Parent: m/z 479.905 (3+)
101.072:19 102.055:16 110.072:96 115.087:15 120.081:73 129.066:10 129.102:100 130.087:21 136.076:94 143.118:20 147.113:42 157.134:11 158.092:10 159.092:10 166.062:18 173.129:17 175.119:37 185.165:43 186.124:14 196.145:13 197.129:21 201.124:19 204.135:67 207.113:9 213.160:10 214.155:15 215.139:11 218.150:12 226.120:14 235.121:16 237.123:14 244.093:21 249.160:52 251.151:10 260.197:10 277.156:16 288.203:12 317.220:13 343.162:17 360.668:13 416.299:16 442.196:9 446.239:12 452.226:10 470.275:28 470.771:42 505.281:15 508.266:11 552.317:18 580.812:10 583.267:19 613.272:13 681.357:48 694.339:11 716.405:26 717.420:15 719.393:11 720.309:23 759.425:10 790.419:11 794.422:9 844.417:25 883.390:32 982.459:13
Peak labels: 175.12: y(1) +R, 452.23: y(3) +YN, 583.27: y(4) +M, 360.67: y(5) 2+ +H, 883.39: y(6) +Y, 442.20: y(6) 2+, 982.46: y(7) +V, 613.27: y(9) 2+ +NE, 213.16: b(2) +LV, 158.09: y(1)-NH3, 185.17: a(2), 343.16: int VNE, 102.06: E immonium, 110.07: H immonium, 136.08: Y immonium
Peptide: LVNEVYHMYNR
Estimated confidence: confident
Runners-up: none found
PTMs: none | Cleavages seen: 7 of 10 | Protein match: Mismatch repair endonuclease PMS2 (PMS2, P54278) | Position in protein: 305-315 | Taxon: Homo sapiens | Order not shown by the fragments: L1-V2, N3-E4, Y9-N10

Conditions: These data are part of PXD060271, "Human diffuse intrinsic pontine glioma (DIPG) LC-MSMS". In terms of species, the sample is from Homo sapiens. The enzyme used for digestion was trypsin. Mass spectrometer: Q Exactive HF. Fragmentation method: HCD.